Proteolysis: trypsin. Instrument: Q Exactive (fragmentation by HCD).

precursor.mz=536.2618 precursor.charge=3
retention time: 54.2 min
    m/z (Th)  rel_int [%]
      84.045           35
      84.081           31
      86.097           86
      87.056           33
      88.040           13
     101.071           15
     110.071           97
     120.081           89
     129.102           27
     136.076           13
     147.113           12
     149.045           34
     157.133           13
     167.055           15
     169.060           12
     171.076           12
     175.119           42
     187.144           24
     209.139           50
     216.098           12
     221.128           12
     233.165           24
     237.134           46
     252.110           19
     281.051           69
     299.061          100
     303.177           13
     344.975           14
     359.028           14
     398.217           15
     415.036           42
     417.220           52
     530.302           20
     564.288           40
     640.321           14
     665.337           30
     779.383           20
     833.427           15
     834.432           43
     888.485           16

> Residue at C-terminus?
It is arginine (R).

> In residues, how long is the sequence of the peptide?
It has 13 residues.

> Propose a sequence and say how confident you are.
FIHNQSTNTFNQR
Conf.: 0.99

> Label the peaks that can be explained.
immonium H (110.071), immonium F (120.081), immonium L/I (86.097), y3 (417.220), y1 (175.119), y4 (564.288), immonium Q-NH3 (84.045), immonium N (87.056), y5 (665.337), a2 (233.165), y6 (779.383), internal HN (252.110), b3 (398.217), immonium Q (101.071), b5 (640.321), y2 (303.177), internal QS (216.098)

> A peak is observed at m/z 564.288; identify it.
m/z 564.288, ion y4, the last 4 residues (FNQR), charge 1+.